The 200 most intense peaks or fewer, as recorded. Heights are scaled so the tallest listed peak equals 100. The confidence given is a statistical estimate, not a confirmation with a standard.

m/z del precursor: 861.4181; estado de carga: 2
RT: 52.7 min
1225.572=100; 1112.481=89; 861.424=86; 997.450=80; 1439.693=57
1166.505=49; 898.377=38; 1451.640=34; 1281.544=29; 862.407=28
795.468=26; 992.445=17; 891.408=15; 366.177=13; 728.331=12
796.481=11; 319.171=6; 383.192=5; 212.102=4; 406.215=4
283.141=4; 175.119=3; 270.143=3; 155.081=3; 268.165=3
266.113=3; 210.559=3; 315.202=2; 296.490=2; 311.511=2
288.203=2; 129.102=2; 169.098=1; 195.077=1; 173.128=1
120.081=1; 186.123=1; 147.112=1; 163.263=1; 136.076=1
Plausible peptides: {"NPATILDVGC(cam)GFGGTSR": "90%"}
Mods: carbamidomethylation on C10 | Molecular formula: C72H116N22O25S | Monoisotopic mass: 1720.8203 Da | Error: +0.8 ppm | Intensity explained: 54% | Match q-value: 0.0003 | Protein: Cyanobacterial-type MPBQ/MSBQ methyltransferase (CHLRE_14g624350v5, Q6WEE4) | Location: 182-198 | Protein's organism: Chlamydomonas reinhardtii | Order not shown by the fragments: N1-P2, T4-I5, G9-S16
Assigned peaks: immonium F (120.081), PA internal (169.098), y1 (175.119), b2-NH3 (195.077), b2 (212.102), b3-NH3 (266.113), PAT internal (270.143), b3 (283.141), b4-H2O (366.177), y9 (898.377), y10 (997.450), y11 (1112.481), y12 (1225.572), y14 (1439.693)

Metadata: Organism: Chlamydomonas reinhardtii. Experimental condition: material: cells, membrane-enriched pellet; treatment: UV-B; time: 16 h; medium: High Salt Medium. The peptides result from digestion with trypsin. Instrument | Q Exactive HF.